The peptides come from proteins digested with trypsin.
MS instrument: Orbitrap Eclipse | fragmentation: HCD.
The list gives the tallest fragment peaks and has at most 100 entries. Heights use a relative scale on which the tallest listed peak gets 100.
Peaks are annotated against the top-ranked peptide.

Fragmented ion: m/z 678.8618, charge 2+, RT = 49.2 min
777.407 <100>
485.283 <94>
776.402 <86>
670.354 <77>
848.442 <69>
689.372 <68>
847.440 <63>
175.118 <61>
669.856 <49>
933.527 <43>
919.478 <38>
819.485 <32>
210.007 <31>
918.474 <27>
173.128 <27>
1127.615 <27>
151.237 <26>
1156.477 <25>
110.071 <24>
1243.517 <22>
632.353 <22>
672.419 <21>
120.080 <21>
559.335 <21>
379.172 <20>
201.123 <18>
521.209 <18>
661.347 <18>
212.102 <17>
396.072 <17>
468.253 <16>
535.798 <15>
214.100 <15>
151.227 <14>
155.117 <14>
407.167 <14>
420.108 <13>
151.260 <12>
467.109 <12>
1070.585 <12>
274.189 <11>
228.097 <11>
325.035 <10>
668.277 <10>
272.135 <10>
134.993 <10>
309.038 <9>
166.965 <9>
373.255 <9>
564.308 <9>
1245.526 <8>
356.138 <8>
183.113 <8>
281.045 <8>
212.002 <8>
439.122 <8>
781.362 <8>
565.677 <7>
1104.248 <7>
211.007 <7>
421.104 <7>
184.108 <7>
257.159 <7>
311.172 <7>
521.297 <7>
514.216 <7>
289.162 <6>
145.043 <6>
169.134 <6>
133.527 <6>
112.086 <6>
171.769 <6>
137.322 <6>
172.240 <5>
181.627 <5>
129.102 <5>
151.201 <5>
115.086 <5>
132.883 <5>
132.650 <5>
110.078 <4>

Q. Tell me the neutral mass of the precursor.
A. 1355.709 Da, found by subtracting 1.00728 from the m/z and multiplying the difference by 2.

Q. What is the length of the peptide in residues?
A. The peptide is 11 residues long.

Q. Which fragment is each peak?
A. y(1) +R 175.118 | y(2) +V 274.189 | y(3) +V 373.255 | y(4) +W 559.335 | y(5) +L 672.419 | y(6) +F 819.485 | y(7) +N 933.527 | y(8) +H 1070.585 | y(8)^2+ 535.798 | y(9) +G 1127.615 | y(9)^2+ 564.308 | y(2)-NH3 257.159 | b(2)-H2O 212.102 | b(4)-NH3 407.167 | b(5)-NH3 521.209 | b(6)-NH3 668.277 | b(7)-NH3 781.362 | parent-H2O^2+ 669.856 | parent-NH3^2+ 670.354 | imm H 110.071 | imm R-NH3 112.086 | imm F 120.080

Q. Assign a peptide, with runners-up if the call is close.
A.
1. QTGHNFLWVVR [confident]

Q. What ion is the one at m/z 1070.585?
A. Peak m/z 1070.585 -> y(8): the last 8 residues (HNFLWVVR), charge 1+.

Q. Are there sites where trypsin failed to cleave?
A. There are none.